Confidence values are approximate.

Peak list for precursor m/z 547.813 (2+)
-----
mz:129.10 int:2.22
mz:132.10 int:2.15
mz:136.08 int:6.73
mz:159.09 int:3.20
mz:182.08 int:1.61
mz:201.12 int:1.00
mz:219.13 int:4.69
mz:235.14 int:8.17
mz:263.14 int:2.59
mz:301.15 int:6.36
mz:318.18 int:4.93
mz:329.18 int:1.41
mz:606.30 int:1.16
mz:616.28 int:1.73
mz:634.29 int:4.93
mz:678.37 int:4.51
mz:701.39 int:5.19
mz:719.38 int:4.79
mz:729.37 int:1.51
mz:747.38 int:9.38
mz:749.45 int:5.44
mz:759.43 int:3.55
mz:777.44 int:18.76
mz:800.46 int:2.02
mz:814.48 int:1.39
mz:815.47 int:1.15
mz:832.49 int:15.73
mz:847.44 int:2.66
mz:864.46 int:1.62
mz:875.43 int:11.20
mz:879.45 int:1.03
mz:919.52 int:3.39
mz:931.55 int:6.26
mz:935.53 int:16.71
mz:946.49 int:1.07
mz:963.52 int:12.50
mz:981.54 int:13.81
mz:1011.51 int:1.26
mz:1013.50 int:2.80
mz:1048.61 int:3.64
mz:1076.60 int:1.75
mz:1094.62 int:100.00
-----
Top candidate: YVMRKVWL, probability 99%
Formula: C53H83N13O10S
Calculated mass: 1093.6107 Da
Assignments:
y_1+ 132.10
immonium Y 136.08
immonium W 159.09
a_2+ 235.14
b_2+ 263.14
y_2+ 318.18
b_5+ 678.37
a_6+ 749.45
b_6-H2O+ 759.43
b_6+ 777.44
y_6+ 832.49
y_7+ 931.55
a_7+ 935.53
b_7-NH3+ 946.49
b_7+ 963.52
precursor+ 1094.62

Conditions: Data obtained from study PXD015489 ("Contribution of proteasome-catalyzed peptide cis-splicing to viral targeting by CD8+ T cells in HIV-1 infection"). Species: Homo sapiens. Sample details: strain: C8166; material: T cell line cells; treatment: uninfected; extract: HLA class I-bound peptides (W6/32 immunoprecipitation). A protease was not used on the sample before the peptides were measured. Instrument | Orbitrap Fusion Lumos.